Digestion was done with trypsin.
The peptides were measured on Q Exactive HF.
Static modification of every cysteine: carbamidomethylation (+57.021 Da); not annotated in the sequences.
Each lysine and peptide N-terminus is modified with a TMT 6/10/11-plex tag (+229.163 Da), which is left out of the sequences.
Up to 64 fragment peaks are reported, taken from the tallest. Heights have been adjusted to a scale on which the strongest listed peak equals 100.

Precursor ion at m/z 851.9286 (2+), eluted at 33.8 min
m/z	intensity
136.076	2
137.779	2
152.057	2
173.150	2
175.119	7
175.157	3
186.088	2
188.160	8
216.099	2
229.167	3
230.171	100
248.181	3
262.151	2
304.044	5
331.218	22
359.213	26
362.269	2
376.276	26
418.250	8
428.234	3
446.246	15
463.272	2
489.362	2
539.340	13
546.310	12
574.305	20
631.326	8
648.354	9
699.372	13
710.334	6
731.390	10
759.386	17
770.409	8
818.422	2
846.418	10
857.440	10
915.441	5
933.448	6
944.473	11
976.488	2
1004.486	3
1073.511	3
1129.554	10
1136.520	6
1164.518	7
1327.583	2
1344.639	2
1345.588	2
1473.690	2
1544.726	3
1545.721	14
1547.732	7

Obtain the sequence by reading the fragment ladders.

Since the precursor at m/z 851.9286 has charge 2+, its neutral mass is 1701.843 Da.

y ladder (C-terminus first), start = water + proton (19.018):
y1 376.276: +357.258 = K(+229.16)
y2 539.340: +163.064 = Y
y3 699.372: +160.032 = C(+57.02)
y4 770.409: +71.037 = A
y5 857.440: +87.031 = S
y6 944.473: +87.033 = S
y8 1129.554: +185.081 = a gap that fits A + N, or G + Q (order open)
y10 1344.639: +215.085 = a gap that fits N + T, or Q + S (order open)
From the last y ion to the intact peptide (MH+): 358.21 = E with the terminal +229.16

In the b series, reading runs from the N-terminus and begins at a proton (1.007):
b1 359.213: +358.206 = E with the terminal +229.16
b2 446.246: +87.033 = S
b3 574.305: +128.059 = Q
b4 631.326: +57.021 = G
b5 759.386: +128.060 = Q
b6 846.418: +87.032 = S
b7 933.448: +87.030 = S
b8 1004.486: +71.038 = A
b9 1164.518: +160.032 = C(+57.02)
b10 1327.583: +163.065 = Y
Final b -> MH+ less water: 357.26 = K(+229.16)

The matched sequence, ESQGQSSACYK, has a theoretical mass of 1701.840 Da.

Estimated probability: 99%
Peak labels: 230.171: tag ion; 376.276: y1; 359.213: b1; 331.218: a1; 574.305: b3; 759.386: b5; 446.246: b2; 539.340: y2; 699.372: y3; 546.310: a3; 944.473: y6; 846.418: b6; 1129.554: y8; 857.440: y5; 731.390: a5; 631.326: b4; 418.250: a2; 770.409: y4; 1164.518: b9; 933.448: b7; 1136.520: a9; 915.441: b7-18; 1004.486: b8; 428.234: b2-18; 216.099: SQ internal; 818.422: a6; 1344.639: y10; 976.488: a8; 136.076: imm. Y; 1327.583: b10; 186.088: QG internal